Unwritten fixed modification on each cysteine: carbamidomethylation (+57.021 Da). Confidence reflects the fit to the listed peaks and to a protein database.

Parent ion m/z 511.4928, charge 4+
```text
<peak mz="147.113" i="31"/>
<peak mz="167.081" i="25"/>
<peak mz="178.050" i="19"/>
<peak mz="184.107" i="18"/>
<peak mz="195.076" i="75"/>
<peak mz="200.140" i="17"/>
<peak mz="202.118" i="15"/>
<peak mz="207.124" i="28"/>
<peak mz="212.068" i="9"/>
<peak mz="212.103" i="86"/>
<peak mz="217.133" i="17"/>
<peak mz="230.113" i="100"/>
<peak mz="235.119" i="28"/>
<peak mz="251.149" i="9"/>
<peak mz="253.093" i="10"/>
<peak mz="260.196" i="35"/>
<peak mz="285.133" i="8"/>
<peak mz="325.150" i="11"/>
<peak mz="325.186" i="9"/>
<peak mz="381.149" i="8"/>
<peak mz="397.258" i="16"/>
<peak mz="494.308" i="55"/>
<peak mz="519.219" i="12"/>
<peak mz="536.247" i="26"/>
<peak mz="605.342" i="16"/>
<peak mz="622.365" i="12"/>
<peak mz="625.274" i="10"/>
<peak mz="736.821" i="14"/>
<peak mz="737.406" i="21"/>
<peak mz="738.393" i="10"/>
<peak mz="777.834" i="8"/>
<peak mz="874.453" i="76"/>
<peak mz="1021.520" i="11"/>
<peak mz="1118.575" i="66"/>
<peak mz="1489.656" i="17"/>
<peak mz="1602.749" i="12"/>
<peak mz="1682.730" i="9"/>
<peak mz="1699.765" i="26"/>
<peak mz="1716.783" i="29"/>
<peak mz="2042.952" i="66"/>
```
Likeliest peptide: TQPNLD(-18.01)NCPFHDQPHLK
Match probability: 60%
Next best: T(-18.01)QPNLDNCPFHDQPHLK 25%
Source protein: Cystatin-C (CST3, P01034)
Position in protein: 102-118
Protein's organism: Homo sapiens
Precursor neutral mass: 2041.942 Da
Matched peaks, assuming the first:
mz,ion
147.113,y1
202.118,a2
207.124,int. PH-CO
212.068,int. D(-18.01)N
212.103,b2-H2O
230.113,b2
235.119,int. PH
251.149,int. HL
253.093,int. HD
260.196,y2
285.133,int. FH
325.150,int. NLD(-18.01)
325.186,int. PNL
381.149,int. HDQ
397.258,y3
494.308,y4
536.247,int. PNLD(-18.01)N
605.342,y5-NH3
622.365,y5
625.274,int. PFHDQ
736.821,y12-NH3++
874.453,y7
1021.520,y8
1118.575,y9
1489.656,y12
1602.749,y13
1699.765,y14-NH3
1716.783,y14
2042.952,p

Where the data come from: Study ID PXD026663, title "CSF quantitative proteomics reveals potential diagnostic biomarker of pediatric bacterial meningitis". Sampled organism(s): Homo sapiens. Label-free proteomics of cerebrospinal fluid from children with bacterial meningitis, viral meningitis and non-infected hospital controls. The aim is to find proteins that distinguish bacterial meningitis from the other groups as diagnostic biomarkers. Sample details: material: cerebrospinal fluid. Digestion of the proteins employed trypsin. Mass spectrometer used: Q Exactive. Fragments with a clear isotope pattern were recalculated as singly charged ions.